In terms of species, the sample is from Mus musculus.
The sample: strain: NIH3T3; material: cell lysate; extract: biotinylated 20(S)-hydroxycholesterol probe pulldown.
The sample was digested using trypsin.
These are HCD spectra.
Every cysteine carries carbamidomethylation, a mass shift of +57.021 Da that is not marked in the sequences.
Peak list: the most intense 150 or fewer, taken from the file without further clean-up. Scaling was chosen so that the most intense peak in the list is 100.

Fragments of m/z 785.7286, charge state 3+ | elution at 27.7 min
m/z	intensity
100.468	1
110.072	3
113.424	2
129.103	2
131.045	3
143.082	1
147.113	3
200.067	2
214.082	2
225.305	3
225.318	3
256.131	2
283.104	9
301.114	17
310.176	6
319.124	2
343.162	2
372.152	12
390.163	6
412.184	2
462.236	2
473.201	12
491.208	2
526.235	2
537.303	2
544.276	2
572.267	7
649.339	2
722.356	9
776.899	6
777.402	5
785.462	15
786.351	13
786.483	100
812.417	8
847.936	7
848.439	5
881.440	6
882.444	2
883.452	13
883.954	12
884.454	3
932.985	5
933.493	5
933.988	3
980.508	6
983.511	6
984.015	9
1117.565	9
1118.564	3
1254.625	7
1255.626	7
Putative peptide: [+43.0058]-SSTATVAAAGQIHHVTENGGLYK [very likely, 90%]
Intensity explained: 55%
Bonds covered: 15 of 22
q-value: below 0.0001
Source protein: Serine palmitoyltransferase 2 (Sptlc2, P97363)
Residues: 32-54
Neutral mass: 2354.164 Da
Ion assignments:
301.11 → b3-H2O
883.45 → y17²⁺
883.95 → y17²⁺+i
473.20 → b5-H2O
372.15 → b4-H2O
1117.57 → y10
984.02 → y19²⁺+i
812.42 → y15²⁺
572.27 → b6-H2O
1255.63 → y11+i
1254.63 → y11
847.94 → y16²⁺
390.16 → b4
983.51 → y19²⁺
776.90 → y14²⁺
980.51 → y9
310.18 → y2
881.44 → y8
848.44 → y16²⁺+i
933.49 → y18²⁺+i
932.99 → y18²⁺
777.40 → y14²⁺+i
1118.56 → y10+i
884.45 → y17²⁺+2i
131.05 → b1
147.11 → y1
933.99 → y18²⁺+2i
110.07 → imm. H
319.12 → b3
882.44 → y8+i
129.10 → y1-H2O
200.07 → b2-H2O
491.21 → b5
537.30 → y5
143.08 → int. AA